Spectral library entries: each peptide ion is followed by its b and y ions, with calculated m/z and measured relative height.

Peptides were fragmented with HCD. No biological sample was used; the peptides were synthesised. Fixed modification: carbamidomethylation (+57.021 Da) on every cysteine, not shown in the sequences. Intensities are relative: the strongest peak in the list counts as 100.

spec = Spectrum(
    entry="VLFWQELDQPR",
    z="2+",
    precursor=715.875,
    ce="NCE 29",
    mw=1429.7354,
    msms=[(175.119, 10, "y1"), (213.160, 56, "b2"), (272.172, 29, "y2"), (360.228, 28, "b3"), (400.230, 24, "y3"), (443.225, 4, "y7++"), (515.257, 21, "y4"), (536.265, 7, "y8++"), (546.307, 6, "b4"), (609.799, 10, "y9++"), (628.341, 31, "y5"), (757.384, 62, "y6"), (803.409, 5, "b6"), (885.442, 100, "y7"), (1071.522, 75, "y8"), (1218.590, 51, "y9")]
)

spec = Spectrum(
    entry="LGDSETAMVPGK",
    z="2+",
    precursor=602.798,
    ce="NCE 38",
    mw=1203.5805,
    msms=[(147.113, 10, "y1"), (171.113, 10, "b2"), (204.134, 22, "y2"), (286.140, 7, "b3"), (301.187, 100, "y3"), (373.172, 1, "b4"), (400.255, 10, "y4"), (531.296, 1, "y5"), (602.333, 5, "y6"), (703.381, 5, "y7"), (919.455, 1, "y9"), (1091.504, 1, "y11")]
)

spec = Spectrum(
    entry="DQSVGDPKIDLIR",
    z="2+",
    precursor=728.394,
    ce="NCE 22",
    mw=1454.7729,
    msms=[(175.119, 3, "y1"), (244.093, 10, "b2"), (331.125, 6, "b3"), (401.287, 12, "y3"), (427.777, 2, "y7++"), (430.193, 7, "b4"), (487.215, 2, "b5"), (516.314, 5, "y4"), (563.335, 6, "y10++"), (602.242, 57, "b6"), (606.851, 22, "y11++"), (670.880, 34, "y12++"), (854.546, 100, "y7"), (940.473, 2, "b9"), (969.573, 5, "y8"), (1026.594, 23, "y9"), (1055.500, 9, "b10"), (1212.695, 8, "y11")]
)

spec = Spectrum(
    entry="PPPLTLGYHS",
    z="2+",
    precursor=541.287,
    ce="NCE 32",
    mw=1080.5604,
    msms=[(106.050, 1, "y1"), (195.113, 11, "b2"), (243.109, 22, "y2"), (405.250, 5, "b4"), (406.172, 4, "y3"), (444.235, 24, "y8++"), (463.194, 10, "y4"), (488.766, 5, "b9++"), (492.761, 100, "y9++"), (506.297, 2, "b5"), (576.278, 7, "y5"), (619.381, 2, "b6"), (676.403, 3, "b7"), (677.325, 18, "y6"), (790.409, 9, "y7"), (839.466, 11, "b8"), (887.462, 44, "y8"), (984.515, 15, "y9")]
)

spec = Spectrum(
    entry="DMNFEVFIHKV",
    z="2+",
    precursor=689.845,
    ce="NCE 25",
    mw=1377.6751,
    msms=[(118.086, 2, "y1"), (246.181, 65, "y2"), (247.075, 45, "b2"), (361.118, 80, "b3"), (383.240, 81, "y3"), (496.324, 27, "y4"), (508.186, 31, "b4"), (509.790, 10, "y8++"), (566.811, 100, "y9++"), (631.305, 15, "b10++"), (632.331, 39, "y10++"), (637.229, 27, "b5"), (643.393, 74, "y5"), (736.297, 25, "b6"), (742.461, 55, "y6"), (871.504, 63, "y7"), (883.365, 12, "b7"), (996.450, 9, "b8"), (1018.572, 44, "y8"), (1132.615, 30, "y9")]
)

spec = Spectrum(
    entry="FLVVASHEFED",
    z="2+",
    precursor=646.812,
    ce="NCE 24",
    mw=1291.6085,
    msms=[(134.045, 18, "y1"), (261.160, 100, "b2"), (360.228, 29, "b3"), (516.735, 11, "y9++"), (763.289, 12, "y6"), (834.326, 33, "y7"), (933.395, 42, "y8"), (1030.536, 18, "b9"), (1032.463, 61, "y9")]
)

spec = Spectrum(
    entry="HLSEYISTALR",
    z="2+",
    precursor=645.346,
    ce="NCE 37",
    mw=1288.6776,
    msms=[(175.119, 15, "y1"), (251.150, 55, "b2"), (338.182, 3, "b3"), (359.240, 2, "y3"), (372.190, 1, "b6++"), (460.288, 2, "y4"), (467.225, 3, "b4"), (547.320, 9, "y5"), (630.288, 3, "b5"), (660.404, 9, "y6"), (743.372, 1, "b6"), (823.467, 17, "y7"), (952.510, 12, "y8"), (1039.542, 100, "y9"), (1152.626, 35, "y10")]
)

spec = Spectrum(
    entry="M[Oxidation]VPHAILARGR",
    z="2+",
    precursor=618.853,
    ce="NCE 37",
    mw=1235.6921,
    msms=[(175.119, 14, "y1"), (232.140, 2, "y2"), (247.111, 3, "b2"), (378.746, 2, "y7++"), (447.275, 12, "y8++"), (495.801, 100, "y9++"), (545.336, 5, "y10++"), (572.363, 5, "y5"), (685.447, 5, "y6"), (756.484, 11, "y7"), (893.543, 2, "y8"), (990.596, 10, "y9")]
)

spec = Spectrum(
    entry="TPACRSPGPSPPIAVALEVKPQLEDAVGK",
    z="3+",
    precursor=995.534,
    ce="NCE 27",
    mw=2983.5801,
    msms=[(147.113, 10, "y1"), (204.134, 42, "y2"), (303.203, 14, "y3"), (374.240, 18, "y4"), (489.267, 8, "y5"), (542.803, 12, "y10++"), (586.277, 8, "b5"), (592.338, 9, "y11++"), (603.290, 7, "b12++"), (618.309, 5, "y6"), (659.832, 15, "b13++"), (673.309, 9, "b6"), (695.351, 41, "b14++"), (713.401, 7, "y13++"), (744.885, 37, "b15++"), (748.920, 8, "y14++"), (780.404, 54, "b16++"), (827.383, 6, "b8"), (836.946, 30, "b17++"), (901.467, 56, "b18++"), (951.001, 36, "b19++"), (956.505, 100, "y9"), (987.567, 27, "y19++"), (1011.468, 24, "b10"), (1015.049, 21, "b20++"), (1084.600, 27, "y10"), (1156.647, 6, "y23++"), (1183.668, 20, "y11"), (1248.668, 9, "b24++"), (1306.181, 16, "b25++"), (1312.711, 21, "y12"), (1341.700, 13, "b26++"), (1391.234, 13, "b27++"), (1425.795, 14, "y13"), (1496.832, 13, "y14")]
)